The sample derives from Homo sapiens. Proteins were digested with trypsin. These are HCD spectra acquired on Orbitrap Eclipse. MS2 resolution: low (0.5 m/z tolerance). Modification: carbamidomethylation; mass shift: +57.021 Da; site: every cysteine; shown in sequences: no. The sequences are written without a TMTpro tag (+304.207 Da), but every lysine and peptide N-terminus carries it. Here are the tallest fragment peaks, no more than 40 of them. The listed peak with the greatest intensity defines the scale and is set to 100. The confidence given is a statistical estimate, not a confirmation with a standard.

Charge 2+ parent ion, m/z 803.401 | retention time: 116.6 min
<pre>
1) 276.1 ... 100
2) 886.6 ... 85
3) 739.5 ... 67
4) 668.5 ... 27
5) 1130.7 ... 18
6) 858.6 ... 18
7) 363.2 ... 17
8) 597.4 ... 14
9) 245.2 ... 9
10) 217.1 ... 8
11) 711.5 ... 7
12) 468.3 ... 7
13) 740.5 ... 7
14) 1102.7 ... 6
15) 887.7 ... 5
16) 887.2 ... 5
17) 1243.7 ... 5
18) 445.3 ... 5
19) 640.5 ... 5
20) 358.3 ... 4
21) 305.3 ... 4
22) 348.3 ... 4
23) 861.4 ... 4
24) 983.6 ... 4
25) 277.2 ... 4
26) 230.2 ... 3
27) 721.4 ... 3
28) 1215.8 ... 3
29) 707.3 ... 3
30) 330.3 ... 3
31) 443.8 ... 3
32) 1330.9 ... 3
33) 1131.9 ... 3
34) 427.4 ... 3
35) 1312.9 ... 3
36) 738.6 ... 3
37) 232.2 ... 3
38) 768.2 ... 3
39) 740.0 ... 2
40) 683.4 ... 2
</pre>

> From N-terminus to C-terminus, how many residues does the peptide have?
It contains 11 residues.

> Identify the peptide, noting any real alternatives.
YEAAFPFLSPC [99%]

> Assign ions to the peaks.
  276.1 y2
  886.6 b5
  739.5 b4
  668.5 b3
  1130.7 b7
  858.6 a5
  363.2 y3
  597.4 b2
  711.5 a4
  468.3 b1
  1102.7 a7
  1243.7 b8
  640.5 a3
  983.6 b6
  721.4 b4-H2O
  1215.8 a8
  1330.9 b9
  1312.9 b9-H2O

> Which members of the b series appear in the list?
b1, b2, b3, b4, b5, b6, b7, b8 and b9.